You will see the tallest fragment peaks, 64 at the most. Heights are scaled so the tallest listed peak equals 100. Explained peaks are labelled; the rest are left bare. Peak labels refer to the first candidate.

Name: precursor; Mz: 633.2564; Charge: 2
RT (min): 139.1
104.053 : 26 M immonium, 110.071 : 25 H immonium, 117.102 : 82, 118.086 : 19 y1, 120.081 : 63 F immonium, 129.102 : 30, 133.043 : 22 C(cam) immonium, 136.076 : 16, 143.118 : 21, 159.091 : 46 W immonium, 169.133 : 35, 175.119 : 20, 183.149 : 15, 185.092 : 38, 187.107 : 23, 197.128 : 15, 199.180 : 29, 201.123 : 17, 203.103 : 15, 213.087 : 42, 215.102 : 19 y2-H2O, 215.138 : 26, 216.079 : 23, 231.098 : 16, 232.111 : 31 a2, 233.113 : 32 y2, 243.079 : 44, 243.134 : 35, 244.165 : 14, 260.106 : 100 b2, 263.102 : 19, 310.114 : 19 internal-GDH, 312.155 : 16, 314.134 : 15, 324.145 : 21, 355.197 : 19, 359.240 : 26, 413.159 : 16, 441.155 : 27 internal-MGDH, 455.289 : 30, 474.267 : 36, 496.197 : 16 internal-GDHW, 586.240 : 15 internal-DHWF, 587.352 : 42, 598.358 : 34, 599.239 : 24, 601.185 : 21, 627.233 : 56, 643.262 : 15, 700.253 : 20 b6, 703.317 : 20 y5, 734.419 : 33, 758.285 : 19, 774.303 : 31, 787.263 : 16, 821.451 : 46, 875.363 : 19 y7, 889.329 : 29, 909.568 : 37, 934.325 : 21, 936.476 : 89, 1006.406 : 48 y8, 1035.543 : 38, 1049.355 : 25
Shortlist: {"VC(cam)MGDHWFDV": "99%"}
Chemical formula: C56H76N14O16S2
Precursor mass error: -1.8 ppm
Intensity explained: 30%
Bond coverage: 6 of 9
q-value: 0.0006
Protein: E3 ubiquitin-protein ligase parkin (PRKN, O60260)
Organism: Homo sapiens
Precursor neutral mass: 1264.498 Da
Stretches of unproven order: V1-C2, G4-D5, W7-F8
Likely also present: ETVDSFLDLAR (2+), giving y1 175.119 | b2 231.098 | y3 359.240 | y4 474.267 | y5 587.352 | y6 734.419 | y7 821.451 | y8 936.476 | y9 1035.543

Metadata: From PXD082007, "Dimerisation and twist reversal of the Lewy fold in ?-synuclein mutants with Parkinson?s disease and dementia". Source species: Homo sapiens. The sample: material: brain; extract: sarkosyl-insoluble fraction; clinical group: Parkinson's disease; method: label-free LC-MS/MS, Q Exactive Plus. The proteins had been digested by trypsin. For these spectra the fragmentation method was HCD.